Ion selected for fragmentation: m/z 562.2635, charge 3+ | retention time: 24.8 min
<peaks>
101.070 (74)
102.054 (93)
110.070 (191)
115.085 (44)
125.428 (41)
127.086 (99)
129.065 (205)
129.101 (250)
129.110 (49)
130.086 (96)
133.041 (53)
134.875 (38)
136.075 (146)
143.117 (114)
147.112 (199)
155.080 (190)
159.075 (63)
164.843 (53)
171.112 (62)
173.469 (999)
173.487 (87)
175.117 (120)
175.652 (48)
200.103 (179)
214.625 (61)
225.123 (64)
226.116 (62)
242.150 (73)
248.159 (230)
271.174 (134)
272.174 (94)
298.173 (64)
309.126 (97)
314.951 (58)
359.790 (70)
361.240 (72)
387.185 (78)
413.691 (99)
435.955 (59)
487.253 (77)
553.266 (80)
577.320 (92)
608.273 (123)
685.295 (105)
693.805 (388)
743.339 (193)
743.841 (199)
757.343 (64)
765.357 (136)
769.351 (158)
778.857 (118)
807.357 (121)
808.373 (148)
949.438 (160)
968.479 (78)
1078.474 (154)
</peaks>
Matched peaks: a2+ (101.070); E immonium (102.054); H immonium (110.070); b2+ (129.065); y1-H2O+ (129.101); y1-NH3+ (130.086); y1+ (147.112); b3+ (200.103); y2+ (248.159); int. GNH (309.126); y3+ (361.240); y5+ (577.320); y11++ (608.273); y13-NH3++ (685.295); y13++ (693.805); y14++ (743.339); y14++ isotope (743.841); y15++ (778.857); y9+ (949.438); y10+ (1078.474)
Ranking:
- AGAVGNHEGEGESEITK, 0.99
Modified residues: none
Chemical formula: C68H109N21O29
Precursor error: -0.8 ppm
Backbone bonds with an ion: 10 of 16
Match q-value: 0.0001
From protein: Methionine aminopeptidase 2 (METAP2, A0ABQ8LE98)
Location: 50-66
Neutral mass: 1683.769 Da
Order not fixed by the main ion series: A1-G2, G5-N6, G9-E12, S13-E14

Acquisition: The sample material stems from Labeo rohita. Digest: trypsin. Acquired on Orbitrap Fusion with HCD.